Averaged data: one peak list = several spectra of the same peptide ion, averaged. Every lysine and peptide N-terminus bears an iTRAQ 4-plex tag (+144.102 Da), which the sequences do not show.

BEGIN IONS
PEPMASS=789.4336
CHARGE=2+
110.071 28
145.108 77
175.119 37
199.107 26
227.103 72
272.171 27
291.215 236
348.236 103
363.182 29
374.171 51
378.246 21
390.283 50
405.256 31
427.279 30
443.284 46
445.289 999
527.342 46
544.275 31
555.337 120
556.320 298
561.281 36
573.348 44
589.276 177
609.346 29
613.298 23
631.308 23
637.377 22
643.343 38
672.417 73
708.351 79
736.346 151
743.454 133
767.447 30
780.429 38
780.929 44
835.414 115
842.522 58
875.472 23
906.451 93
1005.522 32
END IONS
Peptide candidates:
- MSPEFVAVQPGK: confident
Chemical formula: C66[13C]6H116N16[15N]2O19S
Matched intensity: 88%
Cleavages seen: 9 of 11
Residues the ladder does not order: M1-S2, P3-E4
Ion assignments: 145.108 intact tag; 199.107 int. PE-CO; 227.103 int. PE; 291.215 y1; 348.236 y2; 363.182 b2; 374.171 int. PEF; 427.279 y3-H2O; 445.289 y3; 544.275 int. PEFVA; 555.337 y4-H2O; 556.320 y4-NH3; 561.281 a4; 573.348 y4; 589.276 b4; 643.343 y11-NH3++; 672.417 y5; 708.351 a5; 736.346 b5; 743.454 y6; 780.429 prec-H2O++; 780.929 prec-H2O++ isotope; 835.414 b6; 842.522 y7; 906.451 b7; 1005.522 b8

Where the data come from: Taxonomy: Plasmodium falciparum. Fragmentation mode: HCD.